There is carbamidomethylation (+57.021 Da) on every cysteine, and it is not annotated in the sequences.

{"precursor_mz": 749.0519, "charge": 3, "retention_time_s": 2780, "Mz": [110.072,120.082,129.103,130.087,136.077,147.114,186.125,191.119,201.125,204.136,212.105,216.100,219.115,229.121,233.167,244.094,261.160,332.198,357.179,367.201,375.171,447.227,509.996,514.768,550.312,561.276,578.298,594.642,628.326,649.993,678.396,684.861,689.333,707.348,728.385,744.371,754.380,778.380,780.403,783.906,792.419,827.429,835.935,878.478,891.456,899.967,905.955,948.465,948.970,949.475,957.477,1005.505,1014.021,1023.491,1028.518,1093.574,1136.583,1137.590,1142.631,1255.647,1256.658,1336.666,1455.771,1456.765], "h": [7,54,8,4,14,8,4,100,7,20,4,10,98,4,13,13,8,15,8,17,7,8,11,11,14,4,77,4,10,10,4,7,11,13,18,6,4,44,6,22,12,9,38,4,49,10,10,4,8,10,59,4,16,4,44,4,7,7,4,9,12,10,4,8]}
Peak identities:
  147.114 y1 +K
  204.136 y2 +G
  367.201 y3 +Y
  578.298 y5 +PN
  707.348 y6 +E
  778.380 y7 +A
  891.456 y8 +I
  1028.518 y9 +H
  514.768 y9 2+
  1255.647 y11 +NI
  628.326 y11 2+
  1455.771 y13 +SL
  728.385 y13 2+
  792.419 y14 2+ +Q
  835.935 y15 2+ +S
  899.967 y16 2+ +Q
  957.477 y17 2+ +D
  1014.021 y18 2+ +I
  219.115 b2 +AF
  332.198 b3 +I
  447.227 b4 +D
  129.103 y1-H2O
  130.087 y1-NH3
  186.125 y2-H2O
  561.276 y5-NH3
  689.333 y6-H2O
  783.906 y14-NH3 2+
  827.429 y15-NH3 2+
  948.465 y17-H2O 2+
  948.970 y17-NH3 2+
  1005.505 y18-NH3 2+
  1336.666 b12-H2O
  191.119 a2
  201.125 int(SL)
  212.105 int(PN)
  216.100 int(QS)
  229.121 int(ID)
  233.167 int(FI-CO)
  244.094 int(DQ)
  261.160 int(FI)
  357.179 int(IDQ)
  375.171 int(PNY)
  110.072 immonium H
  120.082 immonium F
  136.077 immonium Y
  949.475 y17-NH3 2+ iso1
  1256.658 y11 iso1
Peptide: AFIDQSQSLNIHIAEPNYGK
ID confidence: 99%
Other contenders: n/a
Molecular formula: C100H153N27O32 | Matched intensity: 89% | From protein: Ribonucleoside-diphosphate reductase large subunit (RRM1, P23921) | Residues: 700-719 | Species: Homo sapiens | Precursor neutral mass: 2244.134 Da | Order not shown by the fragments: A1-F2, S8-L9, N10-I11, P16-N17

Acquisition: The sample material stems from Homo sapiens. Fragmentation mode: HCD.